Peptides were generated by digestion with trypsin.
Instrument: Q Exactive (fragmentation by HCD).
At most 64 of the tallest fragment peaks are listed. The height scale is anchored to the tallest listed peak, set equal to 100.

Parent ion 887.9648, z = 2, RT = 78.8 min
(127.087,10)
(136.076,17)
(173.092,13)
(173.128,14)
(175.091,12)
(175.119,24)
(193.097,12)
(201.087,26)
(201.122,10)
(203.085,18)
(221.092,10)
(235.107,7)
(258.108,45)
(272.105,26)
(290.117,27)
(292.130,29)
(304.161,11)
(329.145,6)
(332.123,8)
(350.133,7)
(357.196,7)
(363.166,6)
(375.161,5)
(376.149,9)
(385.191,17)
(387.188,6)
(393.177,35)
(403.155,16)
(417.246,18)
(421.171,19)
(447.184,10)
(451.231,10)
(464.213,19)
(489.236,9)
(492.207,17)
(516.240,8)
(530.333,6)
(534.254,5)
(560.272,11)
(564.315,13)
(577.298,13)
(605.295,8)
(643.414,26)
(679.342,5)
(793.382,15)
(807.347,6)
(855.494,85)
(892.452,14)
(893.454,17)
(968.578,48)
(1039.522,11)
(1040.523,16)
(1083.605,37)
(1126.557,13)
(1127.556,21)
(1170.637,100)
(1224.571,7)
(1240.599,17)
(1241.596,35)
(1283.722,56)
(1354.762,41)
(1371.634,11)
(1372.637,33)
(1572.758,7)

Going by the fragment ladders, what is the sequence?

A neutral mass of 1773.915 Da follows from the precursor at m/z 887.9648 with charge 2+.

y ladder (C-terminus first), start = water + proton (19.018):
y1 175.119: +156.101 = R
y2 304.161: +129.042 = E
y3 417.246: +113.085 = L/I
y4 530.333: +113.087 = L/I
y5 643.414: +113.081 = L/I
y7 855.494: +212.080 = possibly D + P (order not shown)
y8 968.578: +113.084 = L/I
y9 1083.605: +115.027 = D
y10 1170.637: +87.032 = S
y11 1283.722: +113.085 = L/I
y12 1354.762: +71.040 = A
From the last y ion to the whole peptide (MH+): 420.16 = an unassigned stretch

The b-ion series, read from the N-terminus, with a start of 1.007 (one proton):
b2 201.087: +200.080 = possibly A + E (order not shown)
b3 258.108: +57.021 = G
b4 421.171: +163.063 = Y
b5 492.207: +71.036 = A
b6 605.295: +113.088 = L/I
b8 807.347: +202.052 = possibly D + S (order not shown)

These singly charged ions give only part of the sequence: {200.080}GYALSDL{212.080}LLLER. Mass does not tell L from I, so L stands for either.

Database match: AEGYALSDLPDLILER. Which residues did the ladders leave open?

The gap of 200.080 is AE, calculated 200.080.
The gap of 212.080 is PD, calculated 212.080.
The peptide's calculated mass is 1773.915 Da.

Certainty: high, 99%
Annotation: {"1170.637": "y10", "855.494": "y7", "1283.722": "y11", "968.578": "y8", "258.108": "b3", "1354.762": "y12", "1083.605": "y9", "393.177": "a4", "292.130": "int GYA", "201.087": "b2", "643.414": "y5", "175.119": "y1", "421.171": "b4", "464.213": "a5", "417.246": "y3", "492.207": "b5", "136.076": "imm Y", "173.128": "int LS-CO", "577.298": "a6", "173.092": "a2", "193.097": "int GY-CO", "304.161": "y2", "221.092": "int GY", "201.122": "int LS", "605.295": "b6", "332.123": "int EGY-H2O", "350.133": "int EGY", "235.107": "int YA", "387.188": "int ALSD", "807.347": "b8", "530.333": "y4"}